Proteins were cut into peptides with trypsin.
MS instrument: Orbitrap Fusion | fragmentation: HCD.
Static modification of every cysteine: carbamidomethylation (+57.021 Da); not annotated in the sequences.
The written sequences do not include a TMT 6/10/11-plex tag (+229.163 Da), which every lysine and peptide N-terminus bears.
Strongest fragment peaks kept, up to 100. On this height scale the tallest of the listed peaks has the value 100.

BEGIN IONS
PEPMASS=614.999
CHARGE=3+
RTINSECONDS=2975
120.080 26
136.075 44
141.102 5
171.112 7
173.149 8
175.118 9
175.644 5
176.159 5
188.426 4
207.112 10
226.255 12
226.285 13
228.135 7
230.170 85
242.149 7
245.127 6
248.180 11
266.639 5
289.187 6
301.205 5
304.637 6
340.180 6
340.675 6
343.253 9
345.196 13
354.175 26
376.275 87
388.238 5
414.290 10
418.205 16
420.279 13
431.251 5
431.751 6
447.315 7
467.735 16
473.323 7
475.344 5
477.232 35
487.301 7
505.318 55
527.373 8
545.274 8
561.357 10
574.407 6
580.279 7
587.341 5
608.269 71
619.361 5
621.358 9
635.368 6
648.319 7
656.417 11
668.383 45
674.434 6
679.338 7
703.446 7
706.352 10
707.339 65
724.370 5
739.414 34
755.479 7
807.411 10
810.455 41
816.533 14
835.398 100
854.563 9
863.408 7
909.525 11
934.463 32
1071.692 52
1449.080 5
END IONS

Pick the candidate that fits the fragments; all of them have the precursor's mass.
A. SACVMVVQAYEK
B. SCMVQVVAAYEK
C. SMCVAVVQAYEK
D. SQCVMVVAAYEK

Answer: B
Match counts for b and y ions: 5 for A, 11 for B, 6 for C and 8 for D.

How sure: 99%
Matched peaks:
136.075 → imm Y
171.112 → int VA
228.135 → int VQ
230.170 → cleaved tag
242.149 → int VAA
376.275 → y1
477.232 → b2
487.301 → y2-H2O
505.318 → y2
580.279 → a3
608.269 → b3
668.383 → y3
707.339 → b4
739.414 → y4
810.455 → y5
835.398 → b5
909.525 → y6
934.463 → b6